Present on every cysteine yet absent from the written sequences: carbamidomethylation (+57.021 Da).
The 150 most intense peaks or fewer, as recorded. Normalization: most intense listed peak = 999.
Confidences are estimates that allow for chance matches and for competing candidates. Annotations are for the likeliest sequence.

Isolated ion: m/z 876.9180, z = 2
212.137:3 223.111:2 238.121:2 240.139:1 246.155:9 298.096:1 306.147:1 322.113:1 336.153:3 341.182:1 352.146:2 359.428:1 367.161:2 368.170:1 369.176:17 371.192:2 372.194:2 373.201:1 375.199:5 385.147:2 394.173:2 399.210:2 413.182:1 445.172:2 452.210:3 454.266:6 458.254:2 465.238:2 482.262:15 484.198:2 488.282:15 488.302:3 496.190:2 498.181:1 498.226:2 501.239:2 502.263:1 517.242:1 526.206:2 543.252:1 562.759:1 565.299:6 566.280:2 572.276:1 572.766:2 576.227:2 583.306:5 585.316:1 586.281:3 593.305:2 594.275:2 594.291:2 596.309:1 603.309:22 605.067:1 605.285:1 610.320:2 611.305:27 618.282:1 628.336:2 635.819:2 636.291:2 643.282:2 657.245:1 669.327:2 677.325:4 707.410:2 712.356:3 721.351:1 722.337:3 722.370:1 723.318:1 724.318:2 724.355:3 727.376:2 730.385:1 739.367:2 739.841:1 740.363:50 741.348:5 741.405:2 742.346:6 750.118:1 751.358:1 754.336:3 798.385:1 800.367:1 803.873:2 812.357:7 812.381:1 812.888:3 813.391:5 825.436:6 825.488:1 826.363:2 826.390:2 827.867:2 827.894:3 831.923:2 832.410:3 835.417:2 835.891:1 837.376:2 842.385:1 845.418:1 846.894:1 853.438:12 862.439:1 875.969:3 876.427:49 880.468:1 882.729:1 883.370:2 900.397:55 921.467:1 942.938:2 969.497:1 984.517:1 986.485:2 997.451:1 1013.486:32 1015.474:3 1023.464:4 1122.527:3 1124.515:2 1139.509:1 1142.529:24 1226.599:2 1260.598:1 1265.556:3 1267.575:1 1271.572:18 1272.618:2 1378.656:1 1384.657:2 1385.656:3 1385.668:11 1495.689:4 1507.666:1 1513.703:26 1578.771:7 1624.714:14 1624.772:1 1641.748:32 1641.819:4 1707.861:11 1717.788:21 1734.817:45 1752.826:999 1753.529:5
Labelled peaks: 246.155 -> y2, 375.199 -> y3, 488.282 -> y4, 603.309 -> y5, 740.363 -> y6, 900.397 -> y7, 1013.486 -> y8, 1142.529 -> y9, 1271.572 -> y10, 636.291 -> y10++, 1384.657 -> y11, 1513.703 -> y12, 1624.714 -> y13, 240.139 -> b2, 369.176 -> b3, 482.262 -> b4, 611.305 -> b5, 853.438 -> b7, 1265.556 -> b10, 1378.656 -> b11, 1507.666 -> b12, 754.336 -> b12++, 586.281 -> y5-NH3, 722.370 -> y6-H2O, 883.370 -> y7-NH3, 1124.515 -> y9-H2O, 562.759 -> y9-H2O++, 1495.689 -> y12-H2O, 803.873 -> y13-H2O++, 223.111 -> b2-NH3, 352.146 -> b3-NH3, 465.238 -> b4-NH3, 593.305 -> b5-H2O, 594.275 -> b5-NH3, 722.337 -> b6-H2O, 723.318 -> b6-NH3, 835.417 -> b7-H2O, 498.226 -> b8-H2O++, 212.137 -> a2, 341.182 -> a3, 454.266 -> a4, 583.306 -> a5, 825.436 -> a7, 1752.826 -> precursor, 526.206 -> internal ICHD, 1385.656 -> y11 isotope
Match: KQ(-nh3)ELEEICHDLEAR (0.70)
Observed mass: 1751.821 Da

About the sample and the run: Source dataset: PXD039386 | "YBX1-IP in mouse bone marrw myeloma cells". Sampled organism(s): Mus musculus. Conditions of this sample: material: bone marrow myeloma cells; treatment: immunoprecipitation with anti-YBX1 antibody; extract: YBX1 immunoprecipitate, in-gel trypsin digest. The protein sample was treated with trypsin for digestion. Data were collected with CID fragmentation on Q Exactive HF.